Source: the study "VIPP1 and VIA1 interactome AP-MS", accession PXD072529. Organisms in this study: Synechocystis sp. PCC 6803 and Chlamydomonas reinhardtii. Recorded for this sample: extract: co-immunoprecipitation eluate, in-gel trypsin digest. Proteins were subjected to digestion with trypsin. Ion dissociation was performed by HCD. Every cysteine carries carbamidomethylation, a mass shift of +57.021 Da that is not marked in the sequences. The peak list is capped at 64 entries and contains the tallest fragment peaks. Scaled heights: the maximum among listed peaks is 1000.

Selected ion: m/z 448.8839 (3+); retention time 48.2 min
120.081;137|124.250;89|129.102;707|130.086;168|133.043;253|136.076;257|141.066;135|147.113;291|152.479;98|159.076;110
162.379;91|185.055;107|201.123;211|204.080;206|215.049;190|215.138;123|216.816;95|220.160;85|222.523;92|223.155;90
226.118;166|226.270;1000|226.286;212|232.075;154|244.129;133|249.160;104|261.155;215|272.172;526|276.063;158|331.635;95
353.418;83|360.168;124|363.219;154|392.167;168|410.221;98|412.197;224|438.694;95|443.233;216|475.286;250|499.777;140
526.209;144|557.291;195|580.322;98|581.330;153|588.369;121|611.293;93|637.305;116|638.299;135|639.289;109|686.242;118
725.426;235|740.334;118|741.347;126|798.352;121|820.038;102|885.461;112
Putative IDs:
1) ACDLCHITLNK [99%]
Mods: only the fixed ones
Error: -2.0 ppm
Backbone bonds with an ion: 9 of 10
Protein match: Serine hydroxymethyltransferase (CHLRE_06g293950v5, A0A2K3DQH9)
Taxon: Chlamydomonas reinhardtii
Precursor neutral mass: 1343.630 Da
Residues whose order the peaks leave open: T8-L9
Peak labels: 129.102 y1-H2O | 147.113 y1 | 133.043 C(cam) immonium | 475.286 y4 | 725.426 y6 | 443.233 y7²⁺ | 261.155 y2 | 204.080 a2 | 557.291 y9²⁺ | 130.086 y1-NH3 | 232.075 b2 | 363.219 y6²⁺ | 526.209 int DLCH | 499.777 y8²⁺ | 244.129 y2-NH3 | 588.369 y5 | 637.305 y10²⁺ | 885.461 y7